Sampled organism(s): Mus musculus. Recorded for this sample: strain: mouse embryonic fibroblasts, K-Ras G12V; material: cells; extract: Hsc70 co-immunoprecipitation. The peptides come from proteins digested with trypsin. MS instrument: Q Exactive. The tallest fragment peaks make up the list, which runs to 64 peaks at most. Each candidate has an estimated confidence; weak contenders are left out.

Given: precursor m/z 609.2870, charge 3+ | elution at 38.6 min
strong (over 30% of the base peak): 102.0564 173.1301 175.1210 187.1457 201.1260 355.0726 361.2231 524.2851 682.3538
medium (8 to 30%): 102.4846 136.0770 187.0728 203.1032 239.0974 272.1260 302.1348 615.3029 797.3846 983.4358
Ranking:
1. TEAAEIVEGEDSAYSVR | confident, 99%
Chemical formula: C76H120N20O32; Intensity explained: 62%; Bond coverage: 8 of 16; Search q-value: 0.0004; From protein: Filamin-C (Flnc, Q8VHX6); Organism: Mus musculus; Observed mass: 1824.839 Da
Fragment matches:
ion	m/z
imm(E)	102.06
imm(Y)	136.08
y1	175.12
internal EG	187.07
a2	203.10
internal EAA	272.13
b3	302.13
y3	361.22
y4	524.29
b6	615.30
y6	682.35
y7	797.38
y9	983.44